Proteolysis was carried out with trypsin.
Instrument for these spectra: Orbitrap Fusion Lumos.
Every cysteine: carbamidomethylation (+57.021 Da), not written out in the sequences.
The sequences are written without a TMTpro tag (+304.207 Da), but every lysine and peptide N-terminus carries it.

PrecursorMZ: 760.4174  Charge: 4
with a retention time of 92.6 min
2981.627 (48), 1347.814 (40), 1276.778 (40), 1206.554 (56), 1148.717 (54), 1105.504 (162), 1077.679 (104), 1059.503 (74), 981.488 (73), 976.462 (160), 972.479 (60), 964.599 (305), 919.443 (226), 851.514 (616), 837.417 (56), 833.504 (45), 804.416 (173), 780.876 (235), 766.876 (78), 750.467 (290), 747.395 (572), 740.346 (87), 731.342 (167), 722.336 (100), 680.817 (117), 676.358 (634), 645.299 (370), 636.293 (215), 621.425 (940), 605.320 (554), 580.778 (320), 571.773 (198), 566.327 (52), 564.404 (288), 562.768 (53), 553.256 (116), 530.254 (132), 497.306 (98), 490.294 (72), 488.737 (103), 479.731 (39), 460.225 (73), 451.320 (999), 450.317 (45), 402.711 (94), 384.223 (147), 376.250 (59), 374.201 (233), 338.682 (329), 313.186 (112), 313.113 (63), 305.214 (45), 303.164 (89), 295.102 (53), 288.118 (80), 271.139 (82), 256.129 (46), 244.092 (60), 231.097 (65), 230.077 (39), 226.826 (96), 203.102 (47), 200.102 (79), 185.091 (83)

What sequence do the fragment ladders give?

Precursor m/z 760.4174, charge 4+, neutral mass 3037.640 Da.

y ions, from the C-terminus, starting at water plus a proton (19.018):
y1 451.320: +432.302 = K(+304.21)
y2 564.404: +113.084 = L/I
y3 621.425: +57.021 = G
y4 750.467: +129.042 = E
y5 851.514: +101.047 = T
y6 964.599: +113.085 = L/I
y7 1077.679: +113.080 = L/I
y8 1148.717: +71.038 = A
y9 1276.778: +128.061 = Q
y10 1347.814: +71.036 = A
Intact peptide (MH+) less the final y ion: 1690.83 = a stretch of undetermined residues

b ladder as read from the N-terminus, with a proton (1.007) as the base:
b1 376.250: +375.243 = A with the terminal +304.21
b2 490.294: +114.044 = N
b3 605.320: +115.026 = D
b4 676.358: +71.038 = A
b5 747.395: +71.037 = A
b6 804.416: +57.021 = G
b7 919.443: +115.027 = D
b8 976.462: +57.019 = G
b9 1105.504: +129.042 = maybe E
b10 1206.554: +101.050 = T

Across the two ladders, b 1206.554 to the complement of y 1347.814: 485.29 = a stretch of undetermined residues

Reading, N- to C-terminus: ANDAAGDG{129.042}T{485.29}AQALLTEGLK (unresolved stretches are given as masses). L is written for L/I.

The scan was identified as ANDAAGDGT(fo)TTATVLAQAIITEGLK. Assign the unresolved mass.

129.042 Da is T(fo), whose residues add up to 129.043.
485.29 Da is TATVL, whose residues add up to 485.285.
Total: 3037.643 Da calculated, 3037.640 Da from the precursor.

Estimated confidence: probable, 85%
Peak annotations: 451.32 (y1); 564.40 (y2); 621.43 (y3); 750.47 (y4); 851.51 (y5); 964.60 (y6); 1077.68 (y7); 1148.72 (y8); 1276.78 (y9); 1347.81 (y10); 376.25 (b1); 490.29 (b2); 605.32 (b3); 676.36 (b4); 747.40 (b5); 804.42 (b6); 919.44 (b7); 976.46 (b8); 1105.50 (b9); 1206.55 (b10); 833.50 (y5-H2O); 185.09 (TT-H2O internal); 200.10 (AQ internal); 203.10 (TT internal); 230.08 (ND internal); 231.10 (T(fo)T internal); 244.09 (AGD internal); 271.14 (AQA internal); 288.12 (GT(fo)T internal); 313.19 (LAQ internal); 384.22 (LAQA internal); 305.21 (intact tag)